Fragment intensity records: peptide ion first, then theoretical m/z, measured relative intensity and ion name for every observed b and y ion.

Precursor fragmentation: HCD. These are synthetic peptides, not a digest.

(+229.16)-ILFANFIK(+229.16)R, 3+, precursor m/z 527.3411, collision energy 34
	175.119[3000] <y1>
	266.692[200] <y2^2+>
	323.234[300] <y3^2+>
	343.254[4899] <b1>
	396.768[400] <y4^2+>
	453.790[200] <y5^2+>
	456.338[9999] <b2>
	489.308[400] <y6^2+>
	532.377[200] <y2>
	562.843[1300] <y7^2+>
	603.407[1300] <b3>
	619.385[3601] <y8^2+>
	645.461[100] <y3>
	674.444[1000] <b4>
	703.452[2199] <b8^2+>
	788.487[1400] <b5>
	935.555[500] <b6>
	977.609[100] <y6>

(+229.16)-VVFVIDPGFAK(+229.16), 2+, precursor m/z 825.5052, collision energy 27
	329.239[1899] <b1>
	376.276[700] <y1>
	428.307[1800] <b2>
	447.313[500] <y2>
	575.375[1300] <b3>
	594.381[100] <y3>
	651.403[100] <y4>
	674.444[1899] <b4>
	748.456[9999] <y5>
	787.528[1300] <b5>
	863.482[1300] <y6>
	902.555[6899] <b6>
	976.567[1000] <y7>
	1075.635[600] <y8>
	1203.698[100] <b9>
	1222.703[700] <y9>
	1274.735[100] <b10>
	1321.772[700] <y10>

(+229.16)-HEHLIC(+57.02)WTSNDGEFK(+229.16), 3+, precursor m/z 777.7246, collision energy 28
	317.169[4899] <b3^2+>
	367.229[700] <b1>
	373.711[7699] <b4^2+>
	376.276[3401] <y1>
	430.253[4599] <b5^2+>
	496.272[4299] <b2>
	510.268[9999] <b6^2+>
	523.344[6601] <y2>
	603.308[2099] <b7^2+>
	633.331[3999] <b3>
	652.387[1600] <y3>
	653.832[2199] <b8^2+>
	656.822[600] <y9^2+>
	697.348[800] <b9^2+>
	709.408[8500] <y4>
	736.838[700] <y10^2+>
	746.415[4399] <b4>
	754.369[1700] <b10^2+>
	811.883[3401] <b11^2+>
	824.435[4099] <y5>
	840.393[1000] <b12^2+>
	859.499[6801] <b5>
	904.915[1100] <b13^2+>
	938.478[4099] <y6>
	1019.529[1500] <b6>
	1025.510[6298] <y7>
	1126.558[4499] <y8>
	1312.637[1400] <y9>
	1472.668[1500] <y10>

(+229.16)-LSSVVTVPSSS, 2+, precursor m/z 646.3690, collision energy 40
	106.050[300] <y1>
	193.082[1500] <y2>
	280.114[1000] <y3>
	343.254[3000] <b1>
	377.167[5297] <y4>
	430.286[1800] <b2>
	517.318[5800] <b3>
	616.387[9999] <b4>
	715.455[7099] <b5>
	816.503[6298] <b6>
	915.571[400] <b7>

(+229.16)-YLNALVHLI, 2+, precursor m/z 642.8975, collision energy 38
	245.186[500] <y2>
	382.245[1899] <y3>
	393.234[900] <b1>
	481.313[100] <y4>
	506.318[800] <b2>
	520.808[1999] <b7^2+>
	577.350[200] <b8^2+>
	620.361[2199] <b3>
	691.398[7299] <b4>
	804.482[9999] <b5>
	903.550[9301] <b6>

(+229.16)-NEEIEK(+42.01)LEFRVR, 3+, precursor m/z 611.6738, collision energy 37
	175.119[5800] <y1>
	215.648[400] <y3^2+>
	274.187[1400] <y2>
	289.182[6000] <y4^2+>
	344.213[1100] <b1>
	353.703[300] <y5^2+>
	410.245[600] <y6^2+>
	473.256[3200] <b2>
	495.298[5000] <y7^2+>
	507.769[700] <b6^2+>
	559.819[900] <y8^2+>
	564.311[300] <b7^2+>
	577.357[1000] <y4>
	602.298[9999] <b3>
	616.362[2900] <y9^2+>
	680.883[1400] <y10^2+>
	706.399[1400] <y5>
	715.382[3798] <b4>
	745.404[1200] <y11^2+>
	780.417[3701] <b10^2+>
	819.484[1300] <y6>
	829.951[2400] <b11^2+>
	844.425[5097] <b5>
	989.589[600] <y7>
	1014.531[2099] <b6>
	1118.632[400] <y8>
	1127.615[600] <b7>
	1256.657[500] <b8>

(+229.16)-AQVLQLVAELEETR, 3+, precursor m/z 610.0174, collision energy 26
	175.119[500] <y1>
	276.167[500] <y2>
	405.209[900] <y3>
	429.266[600] <b2>
	473.746[400] <y8^2+>
	528.334[4099] <b3>
	534.252[2199] <y4>
	641.418[2500] <b4>
	647.336[2600] <y5>
	769.477[7201] <b5>
	776.378[3798] <y6>
	847.416[9999] <y7>
	882.561[4099] <b6>
	946.484[4099] <y8>
	981.629[900] <b7>
	1059.568[2199] <y9>
	1187.627[900] <y10>

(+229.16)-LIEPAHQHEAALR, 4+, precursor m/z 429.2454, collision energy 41
	175.119[3300] <y1>
	288.203[800] <y2>
	343.254[9999] <b1>
	348.693[300] <y6^2+>
	359.240[1300] <y3>
	430.277[2800] <y4>
	445.768[200] <b6^2+>
	456.338[5200] <b2>
	481.252[500] <y8^2+>
	509.798[200] <b7^2+>
	516.770[200] <y9^2+>
	559.320[1899] <y5>
	585.381[2800] <b3>
	682.434[300] <b4>
	696.379[2800] <y6>
	753.471[800] <b5>
	824.437[1300] <y7>
	890.530[200] <b6>
	961.496[200] <y8>
	1032.533[100] <y9>

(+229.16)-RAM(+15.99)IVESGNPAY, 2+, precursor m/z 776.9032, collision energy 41
	182.081[3584] <y1>
	253.118[5473] <y2>
	350.171[9999] <y3>
	386.271[3396] <b1>
	457.308[944] <b2>
	473.273[2641] <b6^2+>
	516.789[1698] <b7^2+>
	545.300[3208] <b8^2+>
	602.321[6601] <b9^2+>
	604.344[377] <b3>
	650.848[377] <b10^2+>
	717.428[377] <b4>
	816.496[377] <b5>
	945.539[377] <b6>
	1089.592[944] <b8>
	1203.635[1698] <b9>

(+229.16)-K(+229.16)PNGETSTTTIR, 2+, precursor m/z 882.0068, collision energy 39
	175.119[4599] <y1>
	288.203[700] <y2>
	389.251[800] <y3>
	543.321[900] <b6^2+>
	587.428[9799] <b1>
	591.346[1100] <y5>
	637.361[1400] <b8^2+>
	678.378[1300] <y6>
	779.426[2300] <y7>
	794.951[900] <b11^2+>
	965.490[900] <y9>
	984.588[900] <b5>
	1176.585[9999] <y11>
	1588.895[1100] <b11>

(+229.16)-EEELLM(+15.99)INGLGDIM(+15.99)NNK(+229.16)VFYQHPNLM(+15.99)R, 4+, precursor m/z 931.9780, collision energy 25
	646.334[3332] <y5>
	730.382[3332] <b4>
	843.466[6664] <b5>
	896.480[6664] <y12^2+>
	912.470[6664] <y21^3+>
	990.502[9999] <b6>
	1169.585[9999] <y17^2+>
	1254.638[6664] <y19^2+>

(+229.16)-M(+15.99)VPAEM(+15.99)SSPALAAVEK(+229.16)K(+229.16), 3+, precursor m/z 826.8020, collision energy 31
	367.270[2221] <y2^2+>
	376.276[3332] <y1>
	377.206[3332] <b1>
	476.274[7778] <b2>
	481.326[1111] <y4^2+>
	516.845[2221] <y5^2+>
	552.363[2221] <y6^2+>
	692.950[5556] <y9^2+>
	733.534[2221] <y2>
	736.466[2221] <y10^2+>
	773.406[3332] <b5>
	779.982[1111] <y11^2+>
	853.500[1111] <y12^2+>
	862.576[3332] <y3>
	961.645[2221] <y4>
	1002.066[9999] <y15^2+>
	1032.682[3332] <y5>
	1051.600[2221] <y16^2+>
	1094.506[2221] <b8>
	1103.719[4443] <y6>
	1216.803[1111] <y7>
	1384.893[2221] <y9>

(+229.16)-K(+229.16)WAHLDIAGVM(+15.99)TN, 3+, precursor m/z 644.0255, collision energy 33
	133.061[1500] <y1>
	234.108[2300] <y2>
	294.218[100] <b1^2+>
	381.144[500] <y3>
	422.776[300] <b3^2+>
	491.305[1100] <b4^2+>
	547.847[1000] <b5^2+>
	605.361[7797] <b6^2+>
	661.903[2800] <b7^2+>
	697.421[3100] <b8^2+>
	725.932[9999] <b9^2+>
	773.507[100] <b2>
	775.466[3601] <b10^2+>
	844.545[200] <b3>
	848.984[900] <b11^2+>
	981.603[100] <b4>

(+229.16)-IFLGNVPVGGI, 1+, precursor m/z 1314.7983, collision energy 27
	343.254[500] <b1>
	442.266[1100] <y5>
	490.323[600] <b2>
	541.334[300] <y6>
	603.407[1300] <b3>
	660.428[500] <b4>
	774.471[2900] <b5>
	825.483[200] <y9>
	873.540[9999] <b6>
	970.592[200] <b7>
	972.551[200] <y10>
	1069.661[1300] <b8>
	1126.682[500] <b9>
	1183.704[400] <b10>